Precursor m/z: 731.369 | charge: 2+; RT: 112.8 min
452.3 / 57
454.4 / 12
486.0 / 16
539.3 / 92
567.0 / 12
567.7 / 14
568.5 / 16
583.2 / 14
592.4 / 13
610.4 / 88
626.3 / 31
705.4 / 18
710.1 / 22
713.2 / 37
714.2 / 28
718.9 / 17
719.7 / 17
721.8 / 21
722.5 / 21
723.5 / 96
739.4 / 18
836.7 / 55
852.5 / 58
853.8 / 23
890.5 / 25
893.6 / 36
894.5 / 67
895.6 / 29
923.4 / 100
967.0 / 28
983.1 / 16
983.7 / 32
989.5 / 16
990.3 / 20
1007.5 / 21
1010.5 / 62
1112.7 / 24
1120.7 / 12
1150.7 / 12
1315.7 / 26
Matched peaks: 923.4 (b8), 723.5 (y7), 539.3 (y5), 610.4 (y6), 1010.5 (b9), 852.5 (b7), 452.3 (y4), 836.7 (y8), 983.7 (y9), 626.3 (b5), 1315.7 (b12), 1112.7 (y10), 722.5 (p-H2O++), 739.4 (b6), 705.4 (y7-H2O), 592.4 (y6-H2O)
Proposed peptide: GYEEFIIASSAFK (almost certain, 99%)
Formula: C69H100N14O21
Theoretical neutral mass: 1460.7187 Da
Bonds covered: 8 of 12
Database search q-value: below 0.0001
Species: Staphylococcus aureus

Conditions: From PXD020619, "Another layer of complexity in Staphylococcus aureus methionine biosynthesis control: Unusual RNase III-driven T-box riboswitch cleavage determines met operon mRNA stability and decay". Origin (species): Staphylococcus aureus subsp. aureus str. Newman. enzyme=trypsin. Fragmentation by CID. MS2 resolution: low (0.5 m/z tolerance).